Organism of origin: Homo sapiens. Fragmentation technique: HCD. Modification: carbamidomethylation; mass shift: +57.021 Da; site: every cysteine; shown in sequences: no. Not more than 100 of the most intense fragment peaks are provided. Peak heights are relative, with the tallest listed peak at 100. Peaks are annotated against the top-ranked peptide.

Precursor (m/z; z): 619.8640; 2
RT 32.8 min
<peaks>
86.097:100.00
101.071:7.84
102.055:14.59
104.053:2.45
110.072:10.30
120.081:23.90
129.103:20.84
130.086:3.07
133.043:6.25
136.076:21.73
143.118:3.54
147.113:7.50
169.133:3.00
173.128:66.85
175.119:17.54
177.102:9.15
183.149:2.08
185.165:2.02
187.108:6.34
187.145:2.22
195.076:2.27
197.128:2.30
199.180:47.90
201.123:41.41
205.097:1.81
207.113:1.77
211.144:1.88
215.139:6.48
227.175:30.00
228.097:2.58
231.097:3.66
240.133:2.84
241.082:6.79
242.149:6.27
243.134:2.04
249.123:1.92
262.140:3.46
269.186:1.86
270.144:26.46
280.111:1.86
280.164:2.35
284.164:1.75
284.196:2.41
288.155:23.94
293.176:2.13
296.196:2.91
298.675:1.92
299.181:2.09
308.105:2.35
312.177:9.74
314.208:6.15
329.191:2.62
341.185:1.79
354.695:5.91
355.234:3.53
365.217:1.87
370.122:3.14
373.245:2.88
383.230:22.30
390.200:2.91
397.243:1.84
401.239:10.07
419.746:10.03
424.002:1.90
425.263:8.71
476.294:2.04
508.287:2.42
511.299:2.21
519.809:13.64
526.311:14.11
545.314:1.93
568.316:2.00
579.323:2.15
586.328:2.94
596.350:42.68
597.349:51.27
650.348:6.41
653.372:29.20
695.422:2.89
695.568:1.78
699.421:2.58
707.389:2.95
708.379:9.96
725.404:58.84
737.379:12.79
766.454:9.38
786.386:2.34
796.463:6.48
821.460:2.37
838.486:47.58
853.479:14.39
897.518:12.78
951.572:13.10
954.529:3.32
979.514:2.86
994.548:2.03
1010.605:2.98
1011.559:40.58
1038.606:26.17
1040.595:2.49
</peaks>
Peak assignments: imm. L/I 86.097, imm. Q 101.071, imm. H 110.072, a(2) 173.128, y(1) 175.119, internal-TL-CO 187.145, internal-TL-H2O 197.128, internal-LL-CO 199.180, b(2) 201.123, internal-TL 215.139, internal-LL 227.175, internal-LQ 242.149, b(3)-H2O 270.144, b(3) 288.155, internal-LSL-H2O 296.196, y(5)^2 299.181, y(2) 312.177, internal-LSL 314.208, y(6)-NH3^2 354.695, internal-LLQ 355.234, a(4) 373.245, b(4)-H2O 383.230, b(4) 401.239, y(7)^2 419.746, y(3) 425.263, y(8)^2 476.294, y(9)-NH3^2 511.299, y(9)^2 519.809, y(4) 526.311, y(5) 597.349, y(6)-H2O 707.389, y(6)-NH3 708.379, y(6) 725.404, b(8)-H2O 796.463, y(7)-NH3 821.460, y(7) 838.486, y(8) 951.572, y(9) 1038.606
Likeliest peptide: SLSLLQATLHR, probability 0.99
Monoisotopic mass: 1237.7143 Da; Precursor mass error: -0.7 ppm; Share of listed intensity explained: 65%; From protein: Dynactin subunit 1 (DCTN1, Q14203); Position in protein: 659-669; Taxon: Homo sapiens; Observed mass: 1237.713 Da; Stretches of unproven order: S1-L2